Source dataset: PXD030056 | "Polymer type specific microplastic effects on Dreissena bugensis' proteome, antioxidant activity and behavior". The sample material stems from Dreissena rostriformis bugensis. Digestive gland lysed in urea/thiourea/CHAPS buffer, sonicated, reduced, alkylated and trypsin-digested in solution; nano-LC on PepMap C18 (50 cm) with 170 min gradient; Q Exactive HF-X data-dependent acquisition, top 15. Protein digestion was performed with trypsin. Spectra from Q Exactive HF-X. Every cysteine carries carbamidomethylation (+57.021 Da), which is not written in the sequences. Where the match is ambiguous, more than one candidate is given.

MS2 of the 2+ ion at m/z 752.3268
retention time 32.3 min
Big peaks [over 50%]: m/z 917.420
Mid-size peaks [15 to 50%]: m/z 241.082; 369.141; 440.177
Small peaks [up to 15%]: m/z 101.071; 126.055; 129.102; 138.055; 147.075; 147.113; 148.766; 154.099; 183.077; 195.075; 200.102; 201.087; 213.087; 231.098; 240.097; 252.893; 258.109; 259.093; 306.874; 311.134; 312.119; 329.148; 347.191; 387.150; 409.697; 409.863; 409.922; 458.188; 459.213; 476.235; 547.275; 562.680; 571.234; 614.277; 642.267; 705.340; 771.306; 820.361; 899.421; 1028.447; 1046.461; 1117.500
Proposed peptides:
1) EEQAEPDGTAEAEK, very high, 99%
Mods: none
Mass error: +1.2 ppm
Intensity explained: 83%
Backbone bonds with an ion: 10 of 13
Source protein: Myosin heavy chain (DPMN_036159, A0A9D4MD52)
Assignments: y1 at 147.11 | y3 at 347.19 | y4 at 476.24 | y5 at 547.28 | y7 at 705.34 | y8 at 820.36 | y9 at 917.42 | y9++ at 459.21 | y10 at 1046.46 | y11 at 1117.50 | b2 at 259.09 | b3 at 387.15 | b4 at 458.19 | y1-H2O at 129.10 | y10-H2O at 1028.45 | y12-H2O++ at 614.28 | b2-H2O at 241.08 | b3-H2O at 369.14 | b4-H2O at 440.18 | a2 at 231.10 | internal AE-H2O at 183.08 | internal QA at 200.10 | internal AE at 201.09 | internal PD at 213.09 | internal EQ-H2O at 240.10 | internal EQ at 258.11 | internal PDGTAE at 571.23 | imm(Q) at 101.07